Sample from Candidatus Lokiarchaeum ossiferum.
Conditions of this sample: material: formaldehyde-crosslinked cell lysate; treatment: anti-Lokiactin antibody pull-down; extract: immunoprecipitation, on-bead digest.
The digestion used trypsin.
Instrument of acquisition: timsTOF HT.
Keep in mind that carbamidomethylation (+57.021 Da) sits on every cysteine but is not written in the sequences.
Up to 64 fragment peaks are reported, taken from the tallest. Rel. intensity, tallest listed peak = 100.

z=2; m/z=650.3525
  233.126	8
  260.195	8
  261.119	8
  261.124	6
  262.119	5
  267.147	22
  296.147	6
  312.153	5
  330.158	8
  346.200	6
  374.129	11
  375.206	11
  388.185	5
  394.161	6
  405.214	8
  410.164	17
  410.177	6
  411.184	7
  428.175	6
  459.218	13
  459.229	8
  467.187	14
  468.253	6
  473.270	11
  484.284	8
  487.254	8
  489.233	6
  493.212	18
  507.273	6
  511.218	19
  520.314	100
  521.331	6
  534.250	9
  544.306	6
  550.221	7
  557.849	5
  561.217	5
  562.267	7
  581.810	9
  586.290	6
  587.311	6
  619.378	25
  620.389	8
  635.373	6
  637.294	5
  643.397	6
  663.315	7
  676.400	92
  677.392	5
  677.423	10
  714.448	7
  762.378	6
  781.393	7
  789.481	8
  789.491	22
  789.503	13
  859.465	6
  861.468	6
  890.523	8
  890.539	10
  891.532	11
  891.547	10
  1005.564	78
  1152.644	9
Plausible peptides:
* FFDTLGVPYIK - very strong
Molecular formula: C65H94N12O16 | Mass error: -0.5 ppm | Bond coverage: 8 of 10 | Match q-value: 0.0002 | Source protein: Proline--tRNA ligase (proS, A0ABY6HV82) | Observed mass: 1298.690 Da
Peak assignments: 260.195: y2 | 261.124: int. PY | 267.147: a2 | 410.177: b3 | 493.212: b4-H2O | 511.218: b4 | 520.314: y4 | 619.378: y5 | 663.315: b6-H2O | 676.400: y6 | 762.378: b7-H2O | 789.491: y7 | 890.539: y8 | 891.547: y8 isotope | 1005.564: y9 | 1152.644: y10